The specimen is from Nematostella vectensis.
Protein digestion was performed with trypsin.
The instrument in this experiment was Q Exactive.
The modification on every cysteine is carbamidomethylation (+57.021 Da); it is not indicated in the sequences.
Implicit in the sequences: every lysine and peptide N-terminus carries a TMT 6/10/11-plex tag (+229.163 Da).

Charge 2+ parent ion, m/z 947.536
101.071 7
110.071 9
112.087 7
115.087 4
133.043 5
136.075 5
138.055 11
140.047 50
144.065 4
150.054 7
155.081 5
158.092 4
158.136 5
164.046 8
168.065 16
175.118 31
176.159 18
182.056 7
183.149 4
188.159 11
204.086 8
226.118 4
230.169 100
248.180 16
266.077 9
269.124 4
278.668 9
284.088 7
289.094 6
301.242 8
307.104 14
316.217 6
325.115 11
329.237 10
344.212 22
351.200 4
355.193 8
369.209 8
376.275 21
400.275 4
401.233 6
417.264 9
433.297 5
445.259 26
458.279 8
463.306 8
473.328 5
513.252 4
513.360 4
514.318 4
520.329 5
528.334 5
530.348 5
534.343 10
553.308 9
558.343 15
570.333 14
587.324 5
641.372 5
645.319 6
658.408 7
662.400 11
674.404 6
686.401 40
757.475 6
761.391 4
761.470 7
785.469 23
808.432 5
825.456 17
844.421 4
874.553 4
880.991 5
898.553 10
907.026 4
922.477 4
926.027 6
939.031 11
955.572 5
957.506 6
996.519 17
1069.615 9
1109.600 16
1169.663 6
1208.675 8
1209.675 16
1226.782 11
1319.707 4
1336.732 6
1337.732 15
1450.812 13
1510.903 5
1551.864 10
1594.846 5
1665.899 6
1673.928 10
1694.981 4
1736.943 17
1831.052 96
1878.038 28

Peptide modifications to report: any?
None to report.

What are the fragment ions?
175.118 (y1 +R), 570.333 (y5), 641.372 (y6 +A), 825.456 (y8 +PS), 996.519 (y10 +GN), 1109.600 (y11 +I), 1208.675 (y12 +V), 1336.732 (y13 +Q), 344.212 (b1 +N), 445.259 (b2 +T), 558.343 (b3 +L), 686.401 (b4 +Q), 785.469 (b5 +V), 898.553 (b6 +I), 955.572 (b7 +G), 1069.615 (b8 +N), 158.092 (y1-NH3), 553.308 (y5-NH3), 808.432 (y8-NH3), 922.477 (y9-NH3), 1319.707 (y13-NH3), 316.217 (a1), 417.264 (a2), 530.348 (a3), 658.408 (a4), 757.475 (a5), 939.031 (prec-NH3++), 269.124 (internal GNP), 369.209 (internal SAPL), 101.071 (Q immonium), 112.087 (R-NH3 immonium), 230.169 (intact tag)

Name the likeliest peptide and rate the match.
NTLQVIGNPSAPLGQR, probability 99%